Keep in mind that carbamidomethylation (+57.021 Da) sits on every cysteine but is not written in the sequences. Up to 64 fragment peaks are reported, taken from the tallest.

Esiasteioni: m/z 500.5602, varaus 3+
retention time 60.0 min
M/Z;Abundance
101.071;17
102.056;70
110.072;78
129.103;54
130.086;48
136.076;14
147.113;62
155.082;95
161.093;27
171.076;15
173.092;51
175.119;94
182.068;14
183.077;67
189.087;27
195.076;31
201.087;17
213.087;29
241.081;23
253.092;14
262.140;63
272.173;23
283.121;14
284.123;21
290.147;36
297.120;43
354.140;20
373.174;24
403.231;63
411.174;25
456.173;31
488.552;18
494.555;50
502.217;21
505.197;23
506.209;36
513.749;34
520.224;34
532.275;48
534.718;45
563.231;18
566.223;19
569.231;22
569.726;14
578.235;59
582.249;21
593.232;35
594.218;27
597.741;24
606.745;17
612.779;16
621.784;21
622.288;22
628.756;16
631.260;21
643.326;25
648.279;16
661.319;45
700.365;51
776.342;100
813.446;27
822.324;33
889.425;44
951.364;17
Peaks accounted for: {"175.119": "y1", "290.147": "y2", "403.231": "y3", "532.275": "y4", "661.319": "y5", "776.342": "y6", "889.425": "y7", "513.749": "y8++", "621.784": "y10++", "612.779": "y10-H2O++", "241.081": "b2-NH3", "456.173": "b4-H2O", "593.232": "b5-H2O", "594.218": "b5-NH3", "297.120": "b5-H2O++", "822.324": "b7-NH3", "411.174": "b7-H2O++", "951.364": "b8-NH3", "101.071": "a1", "494.555": "precursor-H2O+++", "354.140": "int(TDH)", "102.056": "immonium E", "110.072": "immonium H", "622.288": "y10++ isotope"}
Interpretation: QETDHLDEELDR
Confidence: 99%
Could also be: none close
Calculated monoisotopic mass: 1498.6536 Da
Error: +3.5 ppm
Share of listed intensity explained: 45%
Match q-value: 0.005
From protein: Aven-like protein (aven, Q70ET0)
Residues: 270-281
Protein's organism: Gallus gallus

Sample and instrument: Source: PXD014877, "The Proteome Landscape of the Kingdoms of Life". Sample details: organism: Gallus gallus; fraction: high-pH fraction 7. The proteins were cleaved with trypsin. Spectra from Q Exactive, fragmentation method HCD.